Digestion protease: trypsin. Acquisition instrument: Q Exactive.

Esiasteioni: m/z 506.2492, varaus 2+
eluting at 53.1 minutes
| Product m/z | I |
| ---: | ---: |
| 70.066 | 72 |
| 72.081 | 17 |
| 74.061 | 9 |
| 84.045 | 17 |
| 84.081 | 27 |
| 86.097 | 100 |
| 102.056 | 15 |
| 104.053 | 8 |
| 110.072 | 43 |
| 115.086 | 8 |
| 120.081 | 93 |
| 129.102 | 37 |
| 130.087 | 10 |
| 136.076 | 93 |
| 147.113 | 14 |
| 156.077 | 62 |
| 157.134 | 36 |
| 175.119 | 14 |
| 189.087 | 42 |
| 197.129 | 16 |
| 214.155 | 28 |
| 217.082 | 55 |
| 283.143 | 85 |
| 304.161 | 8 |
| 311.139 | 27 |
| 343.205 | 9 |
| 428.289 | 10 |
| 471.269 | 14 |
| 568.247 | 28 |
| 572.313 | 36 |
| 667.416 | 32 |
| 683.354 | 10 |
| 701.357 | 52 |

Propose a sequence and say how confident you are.
FYETGAAPR, 0.99

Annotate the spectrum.
70.066: imm(P)
74.061: imm(T)
84.045: imm(E-H2O)
102.056: imm(E)
120.081: imm(F)
136.076: imm(Y)
175.119: y1
283.143: a2
311.139: b2
343.205: y3
471.269: y5
572.313: y6
683.354: y7-H2O
701.357: y7

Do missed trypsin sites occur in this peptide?
No, none.

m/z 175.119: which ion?
The ion at m/z 175.119 is y1, corresponding to the last residue (R), charge 1+.